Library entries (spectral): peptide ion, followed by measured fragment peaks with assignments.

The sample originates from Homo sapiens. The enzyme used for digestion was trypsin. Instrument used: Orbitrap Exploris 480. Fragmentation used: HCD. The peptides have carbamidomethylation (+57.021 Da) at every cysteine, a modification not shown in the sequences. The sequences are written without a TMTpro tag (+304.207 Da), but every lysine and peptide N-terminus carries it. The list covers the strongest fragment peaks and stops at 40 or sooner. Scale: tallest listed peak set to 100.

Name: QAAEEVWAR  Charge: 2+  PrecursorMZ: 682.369
110.0713: 9
112.0869: 6 R-NH3 immonium
116.0705: 4
136.0618: 15
152.0567: 8
158.0923: 9 y1-NH3
159.0916: 25 W immonium
169.1334: 9
175.1189: 47 y1
229.1294: 7 y2-NH3
230.1701: 15
246.1559: 6 y2
305.2143: 10 cleaved tag
315.6800: 6
383.2147: 8
401.1670: 5 internal-AAEE
405.2783: 5 a1
415.2094: 8 y3-NH3
432.2353: 6 y3
433.2729: 21 b1
451.3202: 5
504.3098: 8 b2
531.3036: 18 y4
561.3312: 7
575.3472: 8 b3
648.3636: 12
660.3464: 12 y5
704.3903: 11 b4
833.4323: 24 b5
878.4844: 20
931.4623: 9 y8
932.4955: 9 b6
1134.5668: 6
1190.5833: 8
1191.5868: 18
1206.6024: 23
1207.6066: 44
1208.6111: 96
1209.6122: 100
1237.6096: 5
Conf.: 0.99

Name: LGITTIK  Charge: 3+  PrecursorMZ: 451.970
136.0756: 3
139.0865: 3
143.1179: 3
157.0971: 3
167.0814: 6
175.1076: 6 internal-TT-CO
185.0919: 13 internal-TT-H2O
187.1440: 18
203.1025: 3 internal-TT
230.1700: 20
252.1705: 4
305.2143: 16 cleaved tag
336.2243: 4
345.2292: 3
365.7426: 2
372.7504: 3
377.7424: 2
386.7476: 3
388.2875: 3
390.3033: 8 a1
418.2982: 26 b1
450.3163: 4
468.2777: 5
474.3157: 5
475.3195: 100 b2
560.4088: 18 a3
564.4036: 24 y2
587.3997: 2
588.4036: 33 b3
631.3405: 4
645.4250: 3
665.4514: 7 y3
671.4409: 19 b4-H2O
689.4512: 11 b4
730.4782: 2
746.4715: 3
754.4774: 3
760.3835: 4
772.4885: 9 b5-H2O
790.4982: 4 b5
Conf.: 0.99

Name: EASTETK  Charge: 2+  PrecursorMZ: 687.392
112.0505: 15
136.0617: 85
152.0566: 43
173.1493: 8
175.1189: 9
230.1700: 79
248.1939: 7
305.2142: 32 cleaved tag
312.0490: 24
330.0598: 10
388.2879: 8
406.2622: 18 a1
434.2567: 61 b1
451.3195: 35 y1
477.2986: 8 a2
505.2940: 32 b2
552.3672: 39 y2
564.3315: 7 a3
592.3256: 28 b3
665.3778: 11 a4
675.3624: 6 b4-H2O
681.4102: 19 y3
693.3738: 16 b4
782.4573: 17 y4
794.4211: 9 a5
822.4163: 36 b5
869.4894: 22 y5
923.4640: 18 b6
940.5283: 29 y6
941.4624: 7
1069.5701: 11
1126.5989: 7
1144.6141: 22
1198.6346: 10
1199.6389: 12
1200.6464: 15
1215.6470: 6
1216.6506: 62
1217.6548: 81
1218.6588: 100
Conf.: 0.99